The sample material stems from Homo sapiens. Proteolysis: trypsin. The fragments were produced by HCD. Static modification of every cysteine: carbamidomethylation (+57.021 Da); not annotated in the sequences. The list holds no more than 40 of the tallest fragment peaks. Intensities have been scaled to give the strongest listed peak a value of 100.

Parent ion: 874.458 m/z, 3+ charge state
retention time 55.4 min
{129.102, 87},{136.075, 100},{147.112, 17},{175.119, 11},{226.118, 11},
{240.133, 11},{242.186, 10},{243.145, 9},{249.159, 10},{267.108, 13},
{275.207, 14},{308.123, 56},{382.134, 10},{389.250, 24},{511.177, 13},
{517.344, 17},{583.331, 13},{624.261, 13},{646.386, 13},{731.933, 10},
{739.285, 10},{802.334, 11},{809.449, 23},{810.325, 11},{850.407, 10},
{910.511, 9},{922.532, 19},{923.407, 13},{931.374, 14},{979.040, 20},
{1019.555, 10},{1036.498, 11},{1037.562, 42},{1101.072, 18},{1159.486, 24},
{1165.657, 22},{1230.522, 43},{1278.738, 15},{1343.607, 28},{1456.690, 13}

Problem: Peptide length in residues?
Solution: The peptide is 22 residues long.

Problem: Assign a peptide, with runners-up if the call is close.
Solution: SGYIDEHELDALLKDLYEKNKK
Confidence: firm, 99%
Runners-up: n/a

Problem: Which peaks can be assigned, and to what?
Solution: y1-H2O (129.102), imm Y (136.075), y1 (147.112), int. LK (242.186), int. KN (243.145), int. EH (267.108), y2 (275.207), b3 (308.123), int. DEH (382.134), y3 (389.250), int. DEHE (511.177), y4 (517.344), y9++ (583.331), y5 (646.386), y12++ (731.933), b7 (802.334), y6 (809.449), b15++ (850.407), y15++ (910.511), y7 (922.532), b8 (931.374), y16++ (979.040), y8-H2O (1019.555), y8 (1037.562), y18++ (1101.072), b10 (1159.486), y9 (1165.657), b11 (1230.522), y10 (1278.738), b12 (1343.607), b13 (1456.690)